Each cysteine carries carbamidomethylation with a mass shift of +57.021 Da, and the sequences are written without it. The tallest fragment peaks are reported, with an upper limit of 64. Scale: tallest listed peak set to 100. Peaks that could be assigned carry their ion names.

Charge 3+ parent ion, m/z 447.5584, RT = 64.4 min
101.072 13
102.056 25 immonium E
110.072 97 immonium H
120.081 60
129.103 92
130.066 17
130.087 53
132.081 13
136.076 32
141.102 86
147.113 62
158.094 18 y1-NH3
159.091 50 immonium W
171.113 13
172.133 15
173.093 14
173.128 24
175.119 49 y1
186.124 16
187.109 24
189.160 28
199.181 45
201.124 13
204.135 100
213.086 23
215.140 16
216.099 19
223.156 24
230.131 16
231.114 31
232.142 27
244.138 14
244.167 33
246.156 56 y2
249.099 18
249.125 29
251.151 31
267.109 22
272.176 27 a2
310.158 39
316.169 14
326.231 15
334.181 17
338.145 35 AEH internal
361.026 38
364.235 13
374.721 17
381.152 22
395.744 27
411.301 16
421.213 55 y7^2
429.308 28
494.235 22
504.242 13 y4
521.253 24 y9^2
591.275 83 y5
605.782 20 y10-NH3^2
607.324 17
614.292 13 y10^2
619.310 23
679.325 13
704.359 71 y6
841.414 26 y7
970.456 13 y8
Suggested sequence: IWAEHLSEEAR (prob. 99%)
Chemical formula: C59H89N17O19 | Calculated mass: 1339.6521 Da | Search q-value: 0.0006 | Source protein: Large ribosomal subunit protein uL3 (rpl-3, P50880) | Residues: 105-115 | Taxon: Caenorhabditis elegans | Peptide ends: one end was not made by the enzyme | Stretches of unproven order: none

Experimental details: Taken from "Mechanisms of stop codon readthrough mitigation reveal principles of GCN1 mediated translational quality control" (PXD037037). Organisms in this study: Caenorhabditis elegans and Homo sapiens. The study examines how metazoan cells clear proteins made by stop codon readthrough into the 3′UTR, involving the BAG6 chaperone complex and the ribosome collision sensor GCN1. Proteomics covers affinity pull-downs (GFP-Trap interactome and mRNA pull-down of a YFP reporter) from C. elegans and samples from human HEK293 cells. Proteins were digested with trypsin. Fragmentation by HCD; spectra measured on Q Exactive HF.